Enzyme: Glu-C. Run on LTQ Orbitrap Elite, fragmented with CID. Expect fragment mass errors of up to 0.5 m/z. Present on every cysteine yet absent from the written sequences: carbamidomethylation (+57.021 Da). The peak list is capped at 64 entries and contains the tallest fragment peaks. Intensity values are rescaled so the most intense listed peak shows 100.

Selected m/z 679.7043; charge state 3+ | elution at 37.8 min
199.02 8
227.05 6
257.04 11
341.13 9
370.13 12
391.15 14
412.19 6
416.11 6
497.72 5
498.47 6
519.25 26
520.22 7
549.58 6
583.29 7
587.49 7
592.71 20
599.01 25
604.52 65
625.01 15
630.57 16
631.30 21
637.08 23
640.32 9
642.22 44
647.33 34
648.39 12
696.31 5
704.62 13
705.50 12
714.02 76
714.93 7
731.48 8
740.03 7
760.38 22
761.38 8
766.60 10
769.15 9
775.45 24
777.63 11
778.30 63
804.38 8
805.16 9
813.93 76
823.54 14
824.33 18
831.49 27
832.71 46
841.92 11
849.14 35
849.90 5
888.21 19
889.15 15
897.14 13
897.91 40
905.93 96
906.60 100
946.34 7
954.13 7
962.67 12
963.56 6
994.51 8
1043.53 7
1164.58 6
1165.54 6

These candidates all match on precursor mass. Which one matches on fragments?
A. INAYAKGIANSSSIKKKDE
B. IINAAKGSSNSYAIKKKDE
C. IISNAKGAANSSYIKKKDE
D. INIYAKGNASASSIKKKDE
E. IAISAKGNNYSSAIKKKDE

B; IINAAKGSSNSYAIKKKDE.

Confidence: firm
Assigned peaks: 227.05 b2+, 341.13 b3+, 391.15 y3+, 412.19 b4+, 497.72 y8++, 519.25 y4+, 520.22 y4+ isotope, 583.29 a6+, 642.22 y11++ or y18+++, 647.33 y5+, 648.39 y5+ isotope, 696.31 b14++, 714.02 y13++, 760.38 y6+, 761.38 y6+ isotope, 778.30 y14++, 804.38 y15-H2O++, 813.93 y15++, 831.49 y7+, 849.14 y16++, 888.21 b17++, 897.14 y17-H2O++, 905.93 y17++, 962.67 y18++, 994.51 y8+, 1043.53 b11+